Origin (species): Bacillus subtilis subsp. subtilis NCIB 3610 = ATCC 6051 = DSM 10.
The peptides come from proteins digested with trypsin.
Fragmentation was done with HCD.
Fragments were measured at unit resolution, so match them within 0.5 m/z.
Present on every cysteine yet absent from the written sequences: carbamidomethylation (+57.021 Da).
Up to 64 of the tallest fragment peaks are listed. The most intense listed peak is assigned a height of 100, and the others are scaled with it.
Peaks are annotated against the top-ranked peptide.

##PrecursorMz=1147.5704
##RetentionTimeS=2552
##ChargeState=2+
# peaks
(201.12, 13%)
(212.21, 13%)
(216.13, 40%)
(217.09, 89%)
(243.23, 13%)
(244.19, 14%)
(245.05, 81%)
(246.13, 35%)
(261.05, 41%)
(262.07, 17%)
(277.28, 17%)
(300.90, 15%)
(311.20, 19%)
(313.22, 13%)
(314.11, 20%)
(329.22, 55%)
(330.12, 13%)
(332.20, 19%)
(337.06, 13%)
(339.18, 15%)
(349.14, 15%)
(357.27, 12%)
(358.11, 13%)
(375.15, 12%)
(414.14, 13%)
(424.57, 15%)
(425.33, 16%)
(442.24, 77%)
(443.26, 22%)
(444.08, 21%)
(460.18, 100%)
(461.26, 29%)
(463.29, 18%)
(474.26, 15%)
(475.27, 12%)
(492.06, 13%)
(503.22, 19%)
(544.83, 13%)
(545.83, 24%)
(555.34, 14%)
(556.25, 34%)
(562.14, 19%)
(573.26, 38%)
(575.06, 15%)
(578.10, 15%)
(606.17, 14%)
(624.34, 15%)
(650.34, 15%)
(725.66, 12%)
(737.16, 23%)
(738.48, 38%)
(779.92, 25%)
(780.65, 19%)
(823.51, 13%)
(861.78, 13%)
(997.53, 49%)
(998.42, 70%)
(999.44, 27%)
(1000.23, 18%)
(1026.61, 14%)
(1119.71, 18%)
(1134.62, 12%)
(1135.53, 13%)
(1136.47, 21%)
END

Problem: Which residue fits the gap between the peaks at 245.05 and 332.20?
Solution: The difference is 87.15, which corresponds to serine (S), residue mass 87.03.

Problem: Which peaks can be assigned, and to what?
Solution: 261.05 -> y(2) +NK, 503.22 -> y(4) +EL, 650.34 -> y(5) +F, 997.53 -> y(8) +PYS, 1134.62 -> y(9) +H, 245.05 -> b(2) +ML, 332.20 -> b(3) +S, 460.18 -> b(4) +Q, 573.26 -> b(5) +I, 314.11 -> b(3)-H2O, 442.24 -> b(4)-H2O, 556.25 -> b(5)-NH3, 217.09 -> a(2), 443.26 -> b(4)-H2O M+1, 461.26 -> b(4) M+1

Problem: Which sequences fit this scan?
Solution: {"MLSQIYPQAQHPYSFELNK": 0.99}

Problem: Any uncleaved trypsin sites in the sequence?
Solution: No site was missed.

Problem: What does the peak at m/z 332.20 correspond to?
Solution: The peak at m/z 332.20 comes from b(3), that is, the first 3 residues (MLS), charge 1+.

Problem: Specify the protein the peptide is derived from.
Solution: 6-carboxy-5,6,7,8-tetrahydropterin synthase (queD, O31676), residues 1 to 19.

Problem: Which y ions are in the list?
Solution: y2, y4, y5, y8 and y9.